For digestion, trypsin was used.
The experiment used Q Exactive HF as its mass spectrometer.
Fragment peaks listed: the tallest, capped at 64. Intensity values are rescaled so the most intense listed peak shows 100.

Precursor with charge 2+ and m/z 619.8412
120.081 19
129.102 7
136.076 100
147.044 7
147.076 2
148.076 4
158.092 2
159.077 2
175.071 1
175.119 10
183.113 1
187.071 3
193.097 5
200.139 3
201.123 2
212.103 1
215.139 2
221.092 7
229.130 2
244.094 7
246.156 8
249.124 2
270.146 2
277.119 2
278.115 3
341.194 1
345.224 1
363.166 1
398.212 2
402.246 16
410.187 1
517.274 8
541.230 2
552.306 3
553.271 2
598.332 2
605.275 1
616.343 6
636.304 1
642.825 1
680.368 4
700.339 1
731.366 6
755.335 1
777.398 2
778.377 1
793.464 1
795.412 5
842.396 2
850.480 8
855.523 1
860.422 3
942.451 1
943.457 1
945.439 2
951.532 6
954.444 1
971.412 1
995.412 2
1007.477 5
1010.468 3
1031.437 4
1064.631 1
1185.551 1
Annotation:
mz,ion
175.12,y1 +R
552.31,y4 +YTL
680.37,y5 +Q
793.46,y6 +L
850.48,y7 +G
951.53,y8 +T
1064.63,y9 +L
175.07,b2 +SS
158.09,y1-NH3
270.15,b3-H2O
147.08,a2
159.08,int(TG)
183.11,int(SL-H2O)
201.12,int(SL)
215.14,int(LT)
136.08,immonium Y
Plausible peptides: {"SSLTGLQYTLR": "high"}
Molecular formula: C54H91N15O18 | Calculated monoisotopic mass: 1237.6667 Da | Cleavages seen: 7 of 10 | Neutral mass: 1237.668 Da | Residues the ladder does not order: Y8-L10